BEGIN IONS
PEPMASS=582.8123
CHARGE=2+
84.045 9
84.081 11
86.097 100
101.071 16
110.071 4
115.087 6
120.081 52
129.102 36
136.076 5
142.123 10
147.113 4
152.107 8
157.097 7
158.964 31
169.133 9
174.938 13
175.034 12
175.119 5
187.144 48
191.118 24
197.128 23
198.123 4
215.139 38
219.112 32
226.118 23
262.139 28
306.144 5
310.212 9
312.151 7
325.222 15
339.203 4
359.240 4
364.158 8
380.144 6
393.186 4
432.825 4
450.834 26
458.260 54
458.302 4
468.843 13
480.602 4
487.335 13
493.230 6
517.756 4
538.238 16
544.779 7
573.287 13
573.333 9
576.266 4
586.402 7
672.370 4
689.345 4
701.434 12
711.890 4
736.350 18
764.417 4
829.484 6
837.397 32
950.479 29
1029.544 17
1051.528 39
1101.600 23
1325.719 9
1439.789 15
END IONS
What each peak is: y2 at 262.139 | y4 at 458.260 | y5 at 573.287 | y6 at 736.350 | y7 at 837.397 | y8 at 950.479 | y9 at 1051.528 | b2 at 215.139 | y9-NH3++ at 517.756 | b2-H2O at 197.128 | b3-H2O at 310.212 | b6-H2O at 689.345 | a2 at 187.144 | int(PVK) at 325.222 | int(TYD) at 380.144 | int(LTYD) at 493.230 | immonium K-NH3 at 84.081 | immonium L/I at 86.097 | immonium Y at 136.076
Sequence: LTLTYDPVKD
Estimated probability: 99%
Modified residues: none
Bond coverage: 7 of 9
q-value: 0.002
Organism: Nitrososphaera viennensis
Peptide ends: one end was not made by the enzyme
Order not shown by the fragments: P7-V8, K9-D10

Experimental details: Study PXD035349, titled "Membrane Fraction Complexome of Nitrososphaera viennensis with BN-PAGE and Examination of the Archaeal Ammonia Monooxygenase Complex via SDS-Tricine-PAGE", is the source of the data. Species: Nitrososphaera viennensis EN76. Conditions of this sample: strain: EN76; material: membrane fraction; medium: freshwater medium with ammonium chloride and pyruvate; setting: continuous bioreactor culture; extract: n-dodecyl-beta-D-maltoside solubilised membrane proteins, gel bands. Protease used: trypsin. The instrument was Q Exactive HF. These are deconvoluted peaks, so an ion of higher charge, the precursor included, can appear at its 1+ m/z.